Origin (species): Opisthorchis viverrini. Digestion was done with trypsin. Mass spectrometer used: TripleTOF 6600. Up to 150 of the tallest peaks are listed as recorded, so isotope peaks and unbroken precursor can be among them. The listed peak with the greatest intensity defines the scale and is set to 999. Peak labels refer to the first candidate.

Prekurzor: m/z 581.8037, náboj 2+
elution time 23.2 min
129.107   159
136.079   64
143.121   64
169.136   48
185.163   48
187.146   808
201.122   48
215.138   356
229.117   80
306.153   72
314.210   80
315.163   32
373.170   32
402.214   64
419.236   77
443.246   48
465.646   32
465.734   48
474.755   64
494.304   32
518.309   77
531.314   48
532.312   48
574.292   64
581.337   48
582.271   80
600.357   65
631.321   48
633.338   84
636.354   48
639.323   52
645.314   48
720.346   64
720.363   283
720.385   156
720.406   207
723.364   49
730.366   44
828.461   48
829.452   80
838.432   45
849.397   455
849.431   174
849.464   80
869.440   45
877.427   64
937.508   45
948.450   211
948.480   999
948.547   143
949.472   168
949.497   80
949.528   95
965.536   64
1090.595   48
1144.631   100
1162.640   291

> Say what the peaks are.
187.146 a2
201.122 internal-VE-CO
215.138 b2
229.117 internal-VE
306.153 y2
314.210 b3
402.214 y3-NH3
419.236 y3
443.246 b4
465.734 y8-H2O++
518.309 y4
633.338 y5
645.314 b6
720.363 y6
849.397 y7
948.480 y8

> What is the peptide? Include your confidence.
TIVESDVIMR (fairly confident, 90%)

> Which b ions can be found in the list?
b2, b3, b4 and b6.

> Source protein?
GST N-terminal domain-containing protein (T265_01195, A0A075A0N4), residues 99 to 108; it is shared, with other genes numbering 1.